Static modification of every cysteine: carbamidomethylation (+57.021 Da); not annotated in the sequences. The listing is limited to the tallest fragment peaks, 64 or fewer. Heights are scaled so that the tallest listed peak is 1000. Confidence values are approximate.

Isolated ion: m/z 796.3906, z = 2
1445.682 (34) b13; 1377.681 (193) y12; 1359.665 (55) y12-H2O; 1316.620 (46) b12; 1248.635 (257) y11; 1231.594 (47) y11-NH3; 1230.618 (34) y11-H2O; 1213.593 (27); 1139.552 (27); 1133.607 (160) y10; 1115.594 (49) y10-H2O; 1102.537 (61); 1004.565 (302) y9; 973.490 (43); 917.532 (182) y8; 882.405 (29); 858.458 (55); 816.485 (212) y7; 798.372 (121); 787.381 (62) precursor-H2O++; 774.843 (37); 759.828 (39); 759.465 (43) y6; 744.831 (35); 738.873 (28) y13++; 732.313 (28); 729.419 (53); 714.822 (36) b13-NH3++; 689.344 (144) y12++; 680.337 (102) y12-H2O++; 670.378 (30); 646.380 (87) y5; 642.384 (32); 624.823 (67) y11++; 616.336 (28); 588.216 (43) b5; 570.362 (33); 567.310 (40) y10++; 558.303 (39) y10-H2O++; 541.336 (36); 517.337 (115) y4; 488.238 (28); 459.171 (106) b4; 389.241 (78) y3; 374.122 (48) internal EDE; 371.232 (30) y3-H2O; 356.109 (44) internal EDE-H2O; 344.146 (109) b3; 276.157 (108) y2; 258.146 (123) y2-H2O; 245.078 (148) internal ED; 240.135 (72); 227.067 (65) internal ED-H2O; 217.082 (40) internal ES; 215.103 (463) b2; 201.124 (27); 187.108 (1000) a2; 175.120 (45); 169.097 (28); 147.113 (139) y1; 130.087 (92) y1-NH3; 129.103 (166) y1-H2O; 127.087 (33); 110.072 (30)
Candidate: DVEDESTGLEKIEK
Confidence in the match: firm, 99%
PTMs: none
Molecular formula: C66H110N16O29
Precursor mass error: +2.6 ppm
Share of listed intensity explained: 84%
Backbone bonds with an ion: 13 of 13
Stretches of unproven order: none

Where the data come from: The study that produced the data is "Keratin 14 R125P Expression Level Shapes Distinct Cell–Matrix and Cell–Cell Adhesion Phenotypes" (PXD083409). The sample analysed here came from Homo sapiens. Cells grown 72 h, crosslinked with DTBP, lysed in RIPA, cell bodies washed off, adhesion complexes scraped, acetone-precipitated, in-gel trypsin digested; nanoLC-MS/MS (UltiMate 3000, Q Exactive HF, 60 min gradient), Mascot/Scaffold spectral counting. The sample: material: integrin adhesion complexes from keratinocytes; time: 72 h culture; extract: DTBP-crosslinked integrin adhesion complex isolation, in-gel trypsin digestion. Digest: trypsin. The instrument was Q Exactive HF.